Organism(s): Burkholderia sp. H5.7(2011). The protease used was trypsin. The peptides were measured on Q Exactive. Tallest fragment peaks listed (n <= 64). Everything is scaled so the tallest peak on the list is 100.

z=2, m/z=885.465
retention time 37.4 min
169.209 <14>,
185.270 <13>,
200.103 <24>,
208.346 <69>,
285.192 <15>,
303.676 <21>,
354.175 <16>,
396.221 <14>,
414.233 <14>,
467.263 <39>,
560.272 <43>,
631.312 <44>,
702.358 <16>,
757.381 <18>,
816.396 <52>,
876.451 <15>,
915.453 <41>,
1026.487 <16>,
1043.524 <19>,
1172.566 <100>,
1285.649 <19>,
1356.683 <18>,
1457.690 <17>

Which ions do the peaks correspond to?
- y13, 1172.566
- y10, 816.396
- y8, 631.312
- y7, 560.272
- y11, 915.453
- b6-H2O, 467.263
- b3, 200.103
- y14, 1285.649
- y12, 1043.524
- y15, 1356.683
- y12-NH3, 1026.487
- y9, 702.358
- prec-H2O++, 876.451
- b5-H2O, 396.221
- b5, 414.233

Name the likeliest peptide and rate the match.
AGALTAIEQVNAAGGAGGNK
Reliability: secure

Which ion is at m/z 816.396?
m/z 816.396 is due to y10, that is, the last 10 residues (NAAGGAGGNK), charge 1+.